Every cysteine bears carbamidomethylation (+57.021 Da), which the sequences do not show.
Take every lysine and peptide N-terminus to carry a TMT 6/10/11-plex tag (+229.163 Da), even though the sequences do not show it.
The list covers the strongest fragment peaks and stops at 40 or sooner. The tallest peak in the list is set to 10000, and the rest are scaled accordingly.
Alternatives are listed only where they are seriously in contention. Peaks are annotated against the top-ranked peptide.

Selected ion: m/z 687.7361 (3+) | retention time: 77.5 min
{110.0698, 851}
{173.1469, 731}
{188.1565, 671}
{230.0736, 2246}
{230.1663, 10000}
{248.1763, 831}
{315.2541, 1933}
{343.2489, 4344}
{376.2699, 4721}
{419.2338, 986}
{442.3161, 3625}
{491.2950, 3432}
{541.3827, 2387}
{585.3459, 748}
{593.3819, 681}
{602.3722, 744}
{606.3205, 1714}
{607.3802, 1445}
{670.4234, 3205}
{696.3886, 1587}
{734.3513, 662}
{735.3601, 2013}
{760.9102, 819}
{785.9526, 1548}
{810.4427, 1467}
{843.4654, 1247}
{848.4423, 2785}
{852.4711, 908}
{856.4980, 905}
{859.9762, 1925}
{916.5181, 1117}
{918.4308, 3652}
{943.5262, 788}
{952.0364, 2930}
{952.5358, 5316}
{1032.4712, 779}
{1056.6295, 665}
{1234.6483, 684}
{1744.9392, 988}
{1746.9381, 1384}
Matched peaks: 376.2699 y1, 491.2950 y2, 606.3205 y3, 735.3601 y4, 848.4423 y5, 696.3886 y7 2+, 760.9102 y8 2+, 810.4427 y9 2+, 859.9762 y10 2+, 343.2489 b1, 442.3161 b2, 541.3827 b3, 670.4234 b4, 856.4980 b5, 607.3802 b6 2+, 785.9526 b9 2+, 843.4654 b10 2+, 315.2541 a1, 230.1663 whole tag
Potential peptides: {"LVVEWKLEDDK": "99%"}
PTMs: only the fixed ones
Chemical formula: C87[13C]12H160N17[15N]3O26
Calculated monoisotopic mass: 2060.2126 Da
Precursor mass error: -12.7 ppm
Matched intensity: 64%
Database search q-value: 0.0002
Protein: NPC intracellular cholesterol transporter 2 (Npc2, Q9Z0J0)
Taxon: Mus musculus
Precursor neutral mass: 2060.186 Da

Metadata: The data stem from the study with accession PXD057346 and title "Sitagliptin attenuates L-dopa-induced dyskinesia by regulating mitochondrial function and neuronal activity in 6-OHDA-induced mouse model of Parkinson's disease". Sample source (organism): Mus musculus. Sample details: run type: fraction series; material: striatum; mixed conditions: vehicle + L-dopa and sitagliptin + L-dopa; fraction: fraction 07. The sample was digested using trypsin. Spectra from Orbitrap Exploris 240, fragmentation method HCD.